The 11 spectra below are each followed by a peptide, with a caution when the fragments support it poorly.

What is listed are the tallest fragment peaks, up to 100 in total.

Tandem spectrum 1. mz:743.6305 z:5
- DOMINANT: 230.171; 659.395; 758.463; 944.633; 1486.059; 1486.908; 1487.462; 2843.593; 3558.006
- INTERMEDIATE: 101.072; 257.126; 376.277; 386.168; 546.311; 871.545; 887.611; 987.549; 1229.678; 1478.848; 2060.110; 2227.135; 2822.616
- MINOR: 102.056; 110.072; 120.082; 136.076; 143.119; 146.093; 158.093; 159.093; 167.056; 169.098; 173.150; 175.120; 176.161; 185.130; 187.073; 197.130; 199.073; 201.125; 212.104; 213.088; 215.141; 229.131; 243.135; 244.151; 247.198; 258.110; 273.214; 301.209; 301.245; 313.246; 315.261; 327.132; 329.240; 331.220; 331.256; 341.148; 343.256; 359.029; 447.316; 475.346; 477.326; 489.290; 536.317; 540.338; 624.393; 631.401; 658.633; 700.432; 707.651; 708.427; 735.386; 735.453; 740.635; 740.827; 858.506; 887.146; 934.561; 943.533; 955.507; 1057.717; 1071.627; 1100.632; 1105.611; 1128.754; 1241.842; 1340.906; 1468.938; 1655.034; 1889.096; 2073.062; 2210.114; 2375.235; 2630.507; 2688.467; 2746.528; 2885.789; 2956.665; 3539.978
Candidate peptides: {"(+229.16)-TASGIVIPDNAAEK(+229.16)PDQGEVLAIGPGK(+229.16)K(+229.16) and a sodium ion in place of a proton (+21.982 Da), position not fixed by the fragments": 0.90}
Protein's organism: Cupriavidus necator; Neutral mass: 3713.116 Da
Peaks accounted for: 101.072 (imm Q), 102.056 (imm E), 212.104 (internal GPG), 230.171 (tag ion), 257.126 (internal NAA), 327.132 (internal PDN), 331.220 (b1), 376.277 (y1), 386.168 (internal NAAE), 489.290 (b3), 546.311 (b4), 631.401 (a5), 659.395 (b5), 758.463 (b6), 871.545 (b7), 887.611 (y4), 944.633 (y5), 1057.717 (y6), 1128.754 (y7), 1241.842 (y8), 1340.906 (y9), 1478.848 (y22²⁺), 1655.034 (y12), 1889.096 (y14), 2060.110 (b16), 2746.528 (y20), 2843.593 (y21), 2956.665 (y22)

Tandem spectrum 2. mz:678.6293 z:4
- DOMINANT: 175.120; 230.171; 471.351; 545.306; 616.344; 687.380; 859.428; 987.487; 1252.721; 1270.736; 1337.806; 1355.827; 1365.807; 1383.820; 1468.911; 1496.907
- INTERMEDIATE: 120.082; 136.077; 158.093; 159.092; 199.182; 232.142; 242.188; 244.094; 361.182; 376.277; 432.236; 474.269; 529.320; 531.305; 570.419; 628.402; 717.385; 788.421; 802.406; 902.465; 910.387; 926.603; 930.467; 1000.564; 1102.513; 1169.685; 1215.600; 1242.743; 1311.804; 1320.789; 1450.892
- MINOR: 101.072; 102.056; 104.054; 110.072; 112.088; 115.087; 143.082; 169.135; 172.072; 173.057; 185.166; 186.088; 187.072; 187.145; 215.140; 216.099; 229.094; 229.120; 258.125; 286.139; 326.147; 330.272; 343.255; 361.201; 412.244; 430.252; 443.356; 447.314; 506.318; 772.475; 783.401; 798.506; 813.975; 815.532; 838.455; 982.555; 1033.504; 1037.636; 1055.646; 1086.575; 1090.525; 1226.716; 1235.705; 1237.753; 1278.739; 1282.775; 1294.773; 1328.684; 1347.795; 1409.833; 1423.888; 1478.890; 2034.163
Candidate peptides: {"RIEIGK(+229.16)ENTIIIDGAGDAAAIEGR": 0.99}
Intensity explained: 61%; Protein's organism: Cupriavidus necator; Neutral mass: 2710.488 Da; Residues whose order the peaks leave open: R1-K6
Peaks accounted for: 102.056 (imm E), 112.088 (imm R-NH3), 115.087 (internal AA-CO), 143.082 (internal AA), 158.093 (y1-NH3), 173.057 (internal DG), 175.120 (y1), 186.088 (internal GAG), 187.072 (internal DA), 187.145 (internal TI-CO), 215.140 (internal TI), 216.099 (internal NT), 229.120 (internal ID), 230.171 (tag ion), 232.142 (y2), 244.094 (internal EN), 286.139 (internal IDG), 361.182 (y3), 474.269 (y4), 545.306 (y5), 616.344 (y6), 687.380 (y7), 802.406 (y8), 859.428 (y9), 926.603 (b6), 930.467 (y10), 987.487 (y11), 1037.636 (b7-H2O), 1055.646 (b7), 1102.513 (y12), 1169.685 (b8), 1215.600 (y13), 1242.743 (a9), 1252.721 (b9-H2O), 1270.736 (b9), 1328.684 (y14), 1355.827 (a10), 1365.807 (b10-H2O), 1383.820 (b10), 1468.911 (a11), 1478.890 (b11-H2O), 1496.907 (b11)

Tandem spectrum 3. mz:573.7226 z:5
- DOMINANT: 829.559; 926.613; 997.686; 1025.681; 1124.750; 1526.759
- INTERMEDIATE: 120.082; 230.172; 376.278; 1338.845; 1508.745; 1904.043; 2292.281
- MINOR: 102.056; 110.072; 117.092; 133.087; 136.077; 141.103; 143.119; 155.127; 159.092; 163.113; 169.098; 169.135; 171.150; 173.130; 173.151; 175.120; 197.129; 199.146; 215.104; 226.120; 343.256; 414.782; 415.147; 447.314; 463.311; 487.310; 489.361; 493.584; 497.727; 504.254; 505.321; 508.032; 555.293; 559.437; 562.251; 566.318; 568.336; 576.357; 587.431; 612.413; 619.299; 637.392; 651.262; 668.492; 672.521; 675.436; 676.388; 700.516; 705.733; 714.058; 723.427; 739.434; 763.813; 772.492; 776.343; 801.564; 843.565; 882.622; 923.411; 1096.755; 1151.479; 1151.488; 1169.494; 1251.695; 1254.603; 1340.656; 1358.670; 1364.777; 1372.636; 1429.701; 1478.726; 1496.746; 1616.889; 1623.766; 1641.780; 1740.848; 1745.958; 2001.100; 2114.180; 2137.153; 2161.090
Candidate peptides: no confident match
Neutral mass: 2863.577 Da

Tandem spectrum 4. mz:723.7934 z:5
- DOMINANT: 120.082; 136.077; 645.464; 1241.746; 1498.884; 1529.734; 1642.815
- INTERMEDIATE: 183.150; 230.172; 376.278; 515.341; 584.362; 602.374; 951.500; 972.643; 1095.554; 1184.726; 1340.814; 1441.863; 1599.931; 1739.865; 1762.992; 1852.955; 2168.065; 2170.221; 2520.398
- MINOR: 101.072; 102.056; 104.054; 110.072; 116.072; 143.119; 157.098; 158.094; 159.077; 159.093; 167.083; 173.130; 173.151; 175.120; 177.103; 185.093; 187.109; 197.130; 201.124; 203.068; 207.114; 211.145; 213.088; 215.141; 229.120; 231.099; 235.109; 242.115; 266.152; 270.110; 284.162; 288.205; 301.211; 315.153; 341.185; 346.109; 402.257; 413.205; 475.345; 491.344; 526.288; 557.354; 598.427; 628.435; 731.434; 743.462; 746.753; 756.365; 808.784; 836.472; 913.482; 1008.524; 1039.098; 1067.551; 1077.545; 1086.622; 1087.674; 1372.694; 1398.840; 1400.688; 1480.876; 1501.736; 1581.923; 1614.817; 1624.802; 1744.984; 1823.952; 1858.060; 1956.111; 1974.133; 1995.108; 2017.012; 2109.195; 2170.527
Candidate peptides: {"(+229.16)-ATLSFSDGSPSVELPIYTGTVGPDVIDIRK(+229.16) with a sodium ion in place of a proton (+21.982 Da); the site is not settled": 0.90}
Protein's organism: Cupriavidus necator; Neutral mass: 3613.931 Da
Peaks accounted for: 120.082 (imm F), 136.077 (imm Y), 157.098 (internal VG), 159.077 (internal TG), 167.083 (internal SP-H2O), 173.130 (internal LS-CO), 183.150 (internal LP-CO), 185.093 (internal SP), 187.109 (internal SV), 197.130 (internal TL-H2O), 201.124 (internal LS), 203.068 (internal SD), 207.114 (internal SF-CO), 211.145 (internal LP), 213.088 (internal PD), 215.141 (internal TL), 229.120 (internal ID), 230.172 (tag ion), 235.109 (internal SF), 242.115 (internal GSP), 266.152 (internal PSV-H2O), 270.110 (internal GPD), 284.162 (internal PSV), 301.211 (b1), 376.278 (y1), 402.257 (b2), 515.341 (b3), 584.362 (b4-H2O), 602.374 (b4), 628.435 (y3-NH3), 645.464 (y3), 731.434 (b5-H2O), 743.462 (y4-NH3), 836.472 (b6), 951.500 (b7), 972.643 (y6), 1008.524 (b8), 1077.545 (b9-H2O), 1087.674 (y7), 1095.554 (b9), 1184.726 (y8), 1241.746 (y9), 1340.814 (y10), 1441.863 (y11), 1480.876 (y12-H2O), 1498.884 (y12), 1501.736 (a13), 1529.734 (b13), 1581.923 (y13-H2O), 1599.931 (y13), 1614.817 (a14), 1624.802 (b14-H2O), 1642.815 (b14), 1739.865 (b15), 1744.984 (y14-H2O), 1762.992 (y14), 1852.955 (b16), 1858.060 (y15-H2O), 1956.111 (y16-NH3), 2520.398 (y21)

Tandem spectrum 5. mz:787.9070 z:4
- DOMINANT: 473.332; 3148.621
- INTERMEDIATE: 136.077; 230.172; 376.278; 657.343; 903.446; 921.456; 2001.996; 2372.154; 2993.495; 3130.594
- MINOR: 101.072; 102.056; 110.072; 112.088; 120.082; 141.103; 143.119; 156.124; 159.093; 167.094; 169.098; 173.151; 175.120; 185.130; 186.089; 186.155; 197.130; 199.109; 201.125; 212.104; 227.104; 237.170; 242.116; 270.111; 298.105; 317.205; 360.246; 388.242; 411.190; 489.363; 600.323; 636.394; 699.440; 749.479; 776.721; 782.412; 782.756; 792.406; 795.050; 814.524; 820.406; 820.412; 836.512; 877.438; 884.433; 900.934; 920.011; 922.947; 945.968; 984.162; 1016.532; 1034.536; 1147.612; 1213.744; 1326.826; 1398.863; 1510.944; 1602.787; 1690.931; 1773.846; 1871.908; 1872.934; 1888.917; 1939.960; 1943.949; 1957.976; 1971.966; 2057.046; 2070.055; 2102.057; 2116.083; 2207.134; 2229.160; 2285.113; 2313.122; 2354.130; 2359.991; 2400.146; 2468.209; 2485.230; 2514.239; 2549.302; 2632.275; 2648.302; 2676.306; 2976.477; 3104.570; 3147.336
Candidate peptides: no reliable match
Neutral mass: 3147.599 Da

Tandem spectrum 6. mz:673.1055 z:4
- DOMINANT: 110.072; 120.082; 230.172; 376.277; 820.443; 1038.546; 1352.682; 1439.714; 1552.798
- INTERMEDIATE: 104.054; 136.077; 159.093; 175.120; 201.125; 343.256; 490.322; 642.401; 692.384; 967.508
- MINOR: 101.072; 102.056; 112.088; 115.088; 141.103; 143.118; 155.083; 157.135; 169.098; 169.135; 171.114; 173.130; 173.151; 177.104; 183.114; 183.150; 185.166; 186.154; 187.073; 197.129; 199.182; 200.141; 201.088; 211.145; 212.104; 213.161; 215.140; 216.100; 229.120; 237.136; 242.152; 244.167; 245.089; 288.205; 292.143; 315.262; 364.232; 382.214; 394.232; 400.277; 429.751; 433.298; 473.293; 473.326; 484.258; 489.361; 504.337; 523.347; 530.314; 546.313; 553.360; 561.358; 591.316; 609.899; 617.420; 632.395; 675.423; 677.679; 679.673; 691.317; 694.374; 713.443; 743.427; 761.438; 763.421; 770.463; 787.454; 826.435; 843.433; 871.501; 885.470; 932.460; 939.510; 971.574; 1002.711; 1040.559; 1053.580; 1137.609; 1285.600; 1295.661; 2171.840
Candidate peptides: {"(+229.16)-LFSDAGFAVISGGGPGIMEAANK(+229.16) + a sodium ion in place of a proton (+21.982 Da) (site open)": 0.90}
Neutral mass: 2688.393 Da
Peaks accounted for: 104.054 (imm M), 120.082 (imm F), 143.118 (internal AV-CO), 155.083 (internal GP), 171.114 (internal AV), 173.130 (internal IS-CO), 183.114 (internal IS-H2O), 185.166 (internal VI-CO), 187.073 (internal DA), 201.125 (internal IS), 212.104 (internal GGP), 213.161 (internal VI), 230.172 (tag ion), 315.262 (a1), 343.256 (b1), 376.277 (y1), 473.293 (y2-NH3), 490.322 (b2), 561.358 (y3), 591.316 (y9²⁺), 632.395 (y4), 692.384 (b4), 763.421 (b5), 820.443 (b6), 826.435 (y15²⁺), 939.510 (a7), 967.508 (b7), 1038.546 (b8), 1137.609 (b9), 1295.661 (y11), 1352.682 (y12), 1439.714 (y13), 1552.798 (y14)

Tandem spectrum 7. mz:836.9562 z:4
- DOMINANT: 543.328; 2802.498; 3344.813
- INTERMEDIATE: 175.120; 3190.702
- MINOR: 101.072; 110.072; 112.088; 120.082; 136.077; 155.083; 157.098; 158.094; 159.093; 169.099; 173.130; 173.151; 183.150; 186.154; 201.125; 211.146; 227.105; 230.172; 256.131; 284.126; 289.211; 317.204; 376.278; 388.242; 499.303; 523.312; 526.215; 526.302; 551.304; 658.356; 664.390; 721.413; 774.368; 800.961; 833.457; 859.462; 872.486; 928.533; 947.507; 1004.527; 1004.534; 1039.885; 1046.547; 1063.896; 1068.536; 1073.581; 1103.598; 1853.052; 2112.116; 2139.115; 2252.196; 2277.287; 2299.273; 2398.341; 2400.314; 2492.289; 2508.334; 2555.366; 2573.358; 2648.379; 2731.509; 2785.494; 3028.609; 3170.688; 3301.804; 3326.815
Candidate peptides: {"(+229.16)-SAYLGPEGVLAGVRPGVPLVDSSTIDPATVR + a sodium ion in place of a proton (+21.982 Da) (site open)": 0.40}
Neutral mass: 3343.796 Da
Peaks accounted for: 112.088 (imm R-NH3), 136.077 (imm Y), 155.083 (internal GP), 157.098 (internal GV), 158.094 (y1-NH3), 169.099 (internal PA), 173.130 (internal TV-CO), 175.120 (y1), 183.150 (internal PL-CO), 201.125 (internal TV), 211.146 (internal PL), 227.105 (internal PE), 230.172 (tag ion), 284.126 (internal GPE), 289.211 (a1), 317.204 (b1), 388.242 (b2), 523.312 (a3), 526.302 (y5-NH3), 543.328 (y5), 551.304 (b3), 658.356 (y6), 664.390 (b4), 721.413 (b5), 872.486 (y8), 947.507 (b7), 1004.527 (b8), 1046.547 (y10), 1103.598 (b9), 1853.052 (b17), 2112.116 (y21-NH3), 2299.273 (b21), 2398.341 (y24), 2785.494 (b26-NH3), 2802.498 (b26), 3028.609 (y30), 3170.688 (b30), 3344.813 (p)

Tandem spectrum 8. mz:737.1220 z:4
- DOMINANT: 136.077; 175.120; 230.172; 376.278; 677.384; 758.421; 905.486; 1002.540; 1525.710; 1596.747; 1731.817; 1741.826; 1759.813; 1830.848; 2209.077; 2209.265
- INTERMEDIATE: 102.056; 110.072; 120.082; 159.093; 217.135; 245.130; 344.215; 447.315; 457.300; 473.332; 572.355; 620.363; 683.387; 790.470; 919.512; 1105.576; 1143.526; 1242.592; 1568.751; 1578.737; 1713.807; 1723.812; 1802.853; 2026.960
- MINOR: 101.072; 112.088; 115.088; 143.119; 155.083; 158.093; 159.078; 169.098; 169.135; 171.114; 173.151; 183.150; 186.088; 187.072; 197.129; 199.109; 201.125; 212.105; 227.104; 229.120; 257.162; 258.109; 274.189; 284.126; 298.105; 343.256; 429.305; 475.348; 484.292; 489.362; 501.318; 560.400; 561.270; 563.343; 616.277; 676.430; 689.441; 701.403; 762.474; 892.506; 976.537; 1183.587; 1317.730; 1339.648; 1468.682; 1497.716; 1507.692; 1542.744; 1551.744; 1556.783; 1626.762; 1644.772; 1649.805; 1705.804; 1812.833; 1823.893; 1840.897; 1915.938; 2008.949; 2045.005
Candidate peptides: {"(+229.16)-NLYGLEGEVPEGAYAIPFGEANIVR, carrying a potassium ion in place of a proton (+37.956 Da) at an undetermined site": 0.90}
Protein's organism: Cupriavidus necator; Neutral mass: 2944.459 Da
Peaks accounted for: 102.056 (imm E), 112.088 (imm R-NH3), 120.082 (imm F), 136.077 (imm Y), 143.119 (internal GL-CO), 158.093 (y1-NH3), 159.078 (internal EG-CO), 169.135 (internal VP-CO), 171.114 (internal GL), 175.120 (y1), 186.088 (internal AN), 187.072 (internal EG), 197.129 (internal VP), 201.125 (internal EV-CO), 217.135 (internal PF-CO), 229.120 (internal EV), 230.172 (tag ion), 245.130 (internal PF), 257.162 (y2-NH3), 258.109 (internal GEA), 274.189 (y2), 344.215 (b1), 429.305 (a2), 457.300 (b2), 484.292 (y4-NH3), 501.318 (y4), 572.355 (y5), 616.277 (internal PFGEAN), 620.363 (b3), 677.384 (b4), 683.387 (y6-H2O), 701.403 (y6), 758.421 (y7), 762.474 (a5), 790.470 (b5), 905.486 (y8), 919.512 (b6), 976.537 (b7), 1002.540 (y9), 1105.576 (b8), 1468.682 (b11), 1497.716 (a12), 1507.692 (b12-H2O), 1525.710 (b12), 1568.751 (a13), 1578.737 (b13-H2O), 1596.747 (b13), 1626.762 (y15-H2O), 1644.772 (y15), 1723.812 (y16-H2O), 1731.817 (a14), 1741.826 (y16), 1759.813 (b14), 1802.853 (a15), 1812.833 (b15-H2O), 1823.893 (y17-NH3), 1830.848 (b15), 1840.897 (y17), 2008.949 (y19-H2O), 2026.960 (y19)

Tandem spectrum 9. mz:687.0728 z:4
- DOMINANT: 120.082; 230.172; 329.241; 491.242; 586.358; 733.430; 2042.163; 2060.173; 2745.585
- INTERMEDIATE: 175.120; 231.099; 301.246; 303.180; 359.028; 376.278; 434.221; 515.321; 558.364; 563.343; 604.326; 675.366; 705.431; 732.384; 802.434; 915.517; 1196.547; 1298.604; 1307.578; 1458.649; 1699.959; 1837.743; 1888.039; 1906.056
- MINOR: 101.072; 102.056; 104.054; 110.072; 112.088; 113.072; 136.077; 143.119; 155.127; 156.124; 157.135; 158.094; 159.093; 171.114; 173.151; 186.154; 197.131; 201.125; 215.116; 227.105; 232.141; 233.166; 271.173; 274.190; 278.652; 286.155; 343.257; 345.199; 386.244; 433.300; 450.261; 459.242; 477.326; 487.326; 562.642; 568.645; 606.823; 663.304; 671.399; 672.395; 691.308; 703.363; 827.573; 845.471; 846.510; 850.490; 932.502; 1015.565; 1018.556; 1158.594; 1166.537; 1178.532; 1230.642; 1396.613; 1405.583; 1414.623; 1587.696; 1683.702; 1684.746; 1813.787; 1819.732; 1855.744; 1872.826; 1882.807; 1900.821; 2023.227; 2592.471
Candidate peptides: {"(+229.16)-VWAFLGDGETDEPESLGAIGMAGR with a calcium ion in place of two protons (+37.947 Da) (unlocalised)": 0.90}
Protein's organism: Cupriavidus necator; Neutral mass: 2744.262 Da
Peaks accounted for: 102.056 (imm E), 104.054 (imm M), 112.088 (imm R-NH3), 120.082 (imm F), 143.119 (internal LG-CO), 158.094 (y1-NH3), 159.093 (imm W), 171.114 (internal LG), 175.120 (y1), 201.125 (internal SL), 215.116 (y2-NH3), 227.105 (internal PE), 230.172 (tag ion), 231.099 (internal ET), 232.141 (y2), 286.155 (y3-NH3), 301.246 (a1), 303.180 (y3), 329.241 (b1), 434.221 (y4), 487.326 (a2), 491.242 (y5), 515.321 (b2), 558.364 (a3), 586.358 (b3), 604.326 (y6), 663.304 (y13²⁺), 675.366 (y7), 705.431 (a4), 732.384 (y8), 733.430 (b4), 845.471 (y9), 846.510 (b5), 932.502 (y10), 1018.556 (b7), 1158.594 (y12), 1307.578 (y13-H2O), 1587.696 (b12), 1684.746 (b13), 1813.787 (b14), 1872.826 (a15), 1882.807 (b15-H2O), 1900.821 (b15)

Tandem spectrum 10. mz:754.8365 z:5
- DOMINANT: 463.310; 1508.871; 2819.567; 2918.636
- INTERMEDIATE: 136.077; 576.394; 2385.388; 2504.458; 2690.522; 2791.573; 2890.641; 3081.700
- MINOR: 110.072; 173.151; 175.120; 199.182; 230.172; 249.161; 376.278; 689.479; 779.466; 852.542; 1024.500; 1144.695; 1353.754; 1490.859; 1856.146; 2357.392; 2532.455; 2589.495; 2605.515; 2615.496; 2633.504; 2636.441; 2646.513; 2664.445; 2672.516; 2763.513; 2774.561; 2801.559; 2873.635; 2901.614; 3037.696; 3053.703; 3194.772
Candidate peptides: {"(+229.16)-GQVLC(+57.02)K(+229.16)PGSIK(+229.16)PH(+57.02)THFTGEVYILSK(+229.16)": 0.35, "(+229.16)-GQVLC(+57.02)K(+229.16)PGSIK(+229.16)PHTH(+57.02)FTGEVYILSK(+229.16)": 0.35}
Positional isomers that this scan does not fully resolve.
Neutral mass: 3769.146 Da
Peaks accounted for for the first candidate: 110.072 (imm H), 136.077 (imm Y), 230.172 (tag ion), 376.278 (y1), 463.310 (y2), 576.394 (y3), 689.479 (y4), 852.542 (y5), 1144.695 (b6), 1856.146 (b11), 2357.392 (a15), 2385.388 (b15), 2504.458 (a16), 2532.455 (b16), 2605.515 (a17), 2615.496 (b17-H2O), 2633.504 (b17), 2672.516 (b18-H2O), 2690.522 (b18), 2791.573 (a19), 2801.559 (b19-H2O), 2819.567 (b19), 2890.641 (a20), 2901.614 (b20-NH3), 2918.636 (b20), 3053.703 (a21), 3081.700 (b21), 3194.772 (b22)

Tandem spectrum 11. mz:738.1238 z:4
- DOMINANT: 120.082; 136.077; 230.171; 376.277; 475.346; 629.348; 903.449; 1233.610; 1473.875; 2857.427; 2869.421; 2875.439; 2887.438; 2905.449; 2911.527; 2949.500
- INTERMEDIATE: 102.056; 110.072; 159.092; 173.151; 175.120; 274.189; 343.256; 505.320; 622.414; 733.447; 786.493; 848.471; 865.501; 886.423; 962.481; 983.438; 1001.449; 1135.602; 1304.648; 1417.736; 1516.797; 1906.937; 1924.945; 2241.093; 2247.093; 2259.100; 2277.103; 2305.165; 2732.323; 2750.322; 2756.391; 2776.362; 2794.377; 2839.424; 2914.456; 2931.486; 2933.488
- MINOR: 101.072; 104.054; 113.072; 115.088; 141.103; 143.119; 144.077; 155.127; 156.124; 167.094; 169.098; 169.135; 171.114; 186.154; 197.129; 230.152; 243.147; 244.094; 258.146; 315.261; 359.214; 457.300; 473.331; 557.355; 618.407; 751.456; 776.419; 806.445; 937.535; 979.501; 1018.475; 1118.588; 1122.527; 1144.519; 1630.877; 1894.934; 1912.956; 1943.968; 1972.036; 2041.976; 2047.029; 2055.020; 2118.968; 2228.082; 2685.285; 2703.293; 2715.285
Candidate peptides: {"(+229.16)-LNGDFADRDAIVLGGSTDNEFVK(+229.16) with a potassium ion in place of a proton (+37.956 Da) (unlocalised)": 0.90}
Protein's organism: Cupriavidus necator; Neutral mass: 2948.466 Da
Peaks accounted for: 120.082 (imm F), 230.171 (tag ion), 315.261 (a1), 343.256 (b1), 376.277 (y1), 457.300 (b2), 475.346 (y2), 622.414 (y3), 629.348 (b4), 776.419 (b5), 806.445 (b13-H2O²⁺), 886.423 (y5-NH3), 903.449 (y5), 962.481 (b7), 1001.449 (y6-NH3), 1018.475 (y6), 1118.588 (b8), 1233.610 (b9), 1304.648 (b10), 1417.736 (b11), 1516.797 (b12), 2047.029 (b18), 2949.500 (p)

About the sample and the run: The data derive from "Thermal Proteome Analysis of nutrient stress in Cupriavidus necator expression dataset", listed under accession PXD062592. Sample source (organism): Cupriavidus necator H16. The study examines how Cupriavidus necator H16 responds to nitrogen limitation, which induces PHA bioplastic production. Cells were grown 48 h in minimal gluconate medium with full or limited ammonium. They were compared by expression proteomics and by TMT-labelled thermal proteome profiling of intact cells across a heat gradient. The protease here was trypsin. Source instrument: Q Exactive. Fragment m/z values are singly charged equivalents where a charge could be assigned, and as recorded otherwise.